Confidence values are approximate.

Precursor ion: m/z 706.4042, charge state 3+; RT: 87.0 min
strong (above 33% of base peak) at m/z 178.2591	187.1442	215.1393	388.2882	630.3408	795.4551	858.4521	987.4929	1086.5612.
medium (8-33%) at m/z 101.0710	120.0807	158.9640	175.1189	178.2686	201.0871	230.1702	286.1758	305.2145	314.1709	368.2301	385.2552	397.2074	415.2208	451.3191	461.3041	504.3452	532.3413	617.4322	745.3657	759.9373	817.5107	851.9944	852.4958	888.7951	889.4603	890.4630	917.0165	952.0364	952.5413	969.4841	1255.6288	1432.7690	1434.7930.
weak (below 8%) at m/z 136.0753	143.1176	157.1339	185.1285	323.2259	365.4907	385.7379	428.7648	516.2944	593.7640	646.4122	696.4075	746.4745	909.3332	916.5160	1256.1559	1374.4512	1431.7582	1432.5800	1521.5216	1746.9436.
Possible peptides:
- TLAEIAK(+304.21)VELDNMPLR (high, 99%)
Formula: C87[13C]7H162N22[15N]2O28S
Calculated mass: 2116.1887 Da
Cleavages seen: 13 of 15
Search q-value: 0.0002
Species: Mus musculus
Measured neutral mass: 2116.191 Da
Residues the ladder does not order: T1-L2, P14-L15
Peak assignments: {"y1": 175.12, "y3": 385.26, "y4": 516.29, "y5": 630.34, "y6": 745.37, "y7": 858.45, "y8": 987.49, "y9": 1086.56, "y10²⁺": 759.94, "y11²⁺": 795.46, "y12²⁺": 851.99, "y13²⁺": 916.52, "y14²⁺": 952.04, "b2": 215.14, "b3": 286.18, "b4": 415.22, "y3-NH3": 368.23, "y8-H2O": 969.48, "b4-H2O": 397.21, "a2": 187.14, "int(LA-CO)": 157.13, "int(LA)": 185.13, "int(AE)": 201.09, "int(LAE)": 314.17, "int(AK(+304.21))": 504.35, "int(IAK(+304.21))": 617.43, "int(EIAK(+304.21))": 746.47, "cleaved tag": 305.21, "y12²⁺ iso1": 852.50, "y13²⁺ iso1": 917.02, "y14²⁺ iso1": 952.54}

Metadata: The biological material was derived from Mus musculus. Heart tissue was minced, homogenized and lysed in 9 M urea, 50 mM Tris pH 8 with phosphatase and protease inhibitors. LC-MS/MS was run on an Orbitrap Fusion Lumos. Sample details: material: heart. Proteolysis was carried out with trypsin. Data were collected with HCD fragmentation on Orbitrap Fusion Lumos.